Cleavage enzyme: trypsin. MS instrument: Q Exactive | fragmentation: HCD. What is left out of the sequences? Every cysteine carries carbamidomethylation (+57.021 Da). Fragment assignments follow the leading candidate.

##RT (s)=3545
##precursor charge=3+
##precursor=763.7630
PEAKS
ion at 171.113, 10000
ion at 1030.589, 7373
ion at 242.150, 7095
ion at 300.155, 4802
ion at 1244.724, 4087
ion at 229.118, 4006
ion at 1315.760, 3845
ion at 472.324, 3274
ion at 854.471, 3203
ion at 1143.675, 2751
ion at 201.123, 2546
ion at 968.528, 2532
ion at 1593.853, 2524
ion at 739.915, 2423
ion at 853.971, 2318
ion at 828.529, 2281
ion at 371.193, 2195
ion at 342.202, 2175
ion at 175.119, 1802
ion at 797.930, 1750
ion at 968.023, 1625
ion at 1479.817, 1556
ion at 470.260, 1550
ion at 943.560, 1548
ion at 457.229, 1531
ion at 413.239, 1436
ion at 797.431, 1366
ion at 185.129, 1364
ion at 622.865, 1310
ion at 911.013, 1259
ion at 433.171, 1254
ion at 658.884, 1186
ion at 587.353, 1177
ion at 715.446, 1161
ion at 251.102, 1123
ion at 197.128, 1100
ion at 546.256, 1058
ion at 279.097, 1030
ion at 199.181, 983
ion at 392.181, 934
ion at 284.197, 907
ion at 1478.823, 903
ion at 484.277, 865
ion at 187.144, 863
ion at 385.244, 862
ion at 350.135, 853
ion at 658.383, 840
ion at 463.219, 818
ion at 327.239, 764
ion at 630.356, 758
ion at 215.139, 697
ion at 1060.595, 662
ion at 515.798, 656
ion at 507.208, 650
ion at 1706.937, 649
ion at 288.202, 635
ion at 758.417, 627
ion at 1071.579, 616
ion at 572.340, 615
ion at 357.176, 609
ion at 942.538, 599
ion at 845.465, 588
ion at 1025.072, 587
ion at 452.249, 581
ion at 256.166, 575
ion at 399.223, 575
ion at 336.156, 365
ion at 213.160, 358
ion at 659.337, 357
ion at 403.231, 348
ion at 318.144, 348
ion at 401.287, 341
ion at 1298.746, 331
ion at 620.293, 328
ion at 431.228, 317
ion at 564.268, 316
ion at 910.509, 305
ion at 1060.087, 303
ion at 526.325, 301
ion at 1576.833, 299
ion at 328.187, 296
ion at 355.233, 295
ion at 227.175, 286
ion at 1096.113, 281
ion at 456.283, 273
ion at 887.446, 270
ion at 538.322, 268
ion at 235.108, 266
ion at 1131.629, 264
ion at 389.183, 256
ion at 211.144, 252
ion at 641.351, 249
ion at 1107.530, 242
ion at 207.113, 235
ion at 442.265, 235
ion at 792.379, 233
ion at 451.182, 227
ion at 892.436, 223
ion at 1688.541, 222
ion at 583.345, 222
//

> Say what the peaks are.
171.11: b2
1030.59: y9
242.15: b3
300.16: int ALD
1244.72: y11
229.12: int LD
1315.76: y12
472.32: y4
854.47: y15(2+) M+1
1143.68: y10
201.12: int IS
968.53: y17(2+) M+1
1593.85: y14
739.92: y13(2+)
853.97: y15(2+)
828.53: y7
371.19: int AALD
342.20: int LDI
175.12: y1
797.93: y14(2+) M+1
968.02: y17(2+)
1479.82: y13 M+1
470.26: b5
943.56: y8
457.23: int DIID
413.24: int ALDI
797.43: y14(2+)
185.13: int AL
622.87: y11(2+)
658.88: y12(2+) M+1
587.35: y5
715.45: y6
251.10: int DY-CO
197.13: int TI-H2O
279.10: int DY
199.18: int II-CO
392.18: int IDY
1478.82: y13
187.14: int TI-CO
350.14: int DYA
658.38: y12(2+)
463.22: int IDYA
327.24: a4
215.14: int TI
1060.60: y19(2+) M+1
515.80: y9(2+)
1706.94: y15
288.20: y2
572.34: y10(2+)
452.25: b5-H2O
256.17: int AAL
336.16: int YAT
318.14: int YAT-H2O
401.29: y3
910.51: y16(2+)
1060.09: y19(2+)
1576.83: y14-NH3
355.23: b4
227.18: int II
235.11: int YA
207.11: int YA-CO
442.27: a5
451.18: int DYAT
583.35: b6

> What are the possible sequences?
VAALDIIDYATISDLKDAIIR
Confidence in the match: high

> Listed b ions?
b2, b3, b4, b5 and b6.